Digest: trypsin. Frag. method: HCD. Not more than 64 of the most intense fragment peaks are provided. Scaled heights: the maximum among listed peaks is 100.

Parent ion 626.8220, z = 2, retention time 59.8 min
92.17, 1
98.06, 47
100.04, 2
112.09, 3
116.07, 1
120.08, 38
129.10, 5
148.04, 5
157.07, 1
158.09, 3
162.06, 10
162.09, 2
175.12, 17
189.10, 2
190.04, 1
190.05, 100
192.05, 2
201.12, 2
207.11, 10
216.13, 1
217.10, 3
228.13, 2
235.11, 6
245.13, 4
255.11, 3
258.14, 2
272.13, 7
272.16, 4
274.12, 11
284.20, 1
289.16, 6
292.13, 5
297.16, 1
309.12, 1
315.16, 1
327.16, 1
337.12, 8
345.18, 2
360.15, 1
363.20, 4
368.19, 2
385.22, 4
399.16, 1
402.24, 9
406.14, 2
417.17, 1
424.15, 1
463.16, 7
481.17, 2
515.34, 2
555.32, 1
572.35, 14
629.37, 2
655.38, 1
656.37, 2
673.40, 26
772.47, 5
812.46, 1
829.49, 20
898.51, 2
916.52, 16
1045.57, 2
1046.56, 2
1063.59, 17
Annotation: 175.12: y1 +R | 289.16: y2 +N | 402.24: y3 +L | 572.35: y5 +GI | 673.40: y6 +T | 772.47: y7 +V | 829.49: y8 +G | 916.52: y9 +S | 1063.59: y10 +F | 190.05: b1 +(+42.01)-M(+15.99) | 337.12: b2 +F | 424.15: b3 +S | 481.17: b4 +G | 158.09: y1-NH3 | 272.13: y2-NH3 | 385.22: y3-NH3 | 555.32: y5-NH3 | 655.38: y6-H2O | 656.37: y6-NH3 | 812.46: y8-NH3 | 898.51: y9-H2O | 1045.57: y10-H2O | 1046.56: y10-NH3 | 360.15: b3-CH4SO | 406.14: b3-H2O | 417.17: b4-CH4SO | 463.16: b4-H2O | 162.06: a1 | 309.12: a2 | 201.12: int. VT | 207.11: int. FS-CO | 217.10: int. FS-H2O | 228.13: int. LN | 235.11: int. FS | 258.14: int. GVT | 272.16: int. TGI | 274.12: int. FSG-H2O | 284.20: int. GIL | 292.13: int. FSG | 315.16: int. GVTG | 112.09: imm. R-NH3 | 120.08: imm. F
Best match: (+42.01)-M(+15.99)FSGVTGILNR
Conf.: fairly confident
Also possible: (+42.01)-M(+15.99)FSGVTGIINR (doubtful)
The sequence fits with Ile and with Leu.
Modified residues: acetylation on the N-terminus and oxidation on M1
Molecular formula: C54H89N15O17S
Calculated monoisotopic mass: 1251.6282 Da
Bonds covered: 9 of 10
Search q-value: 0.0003
Precursor neutral mass: 1251.629 Da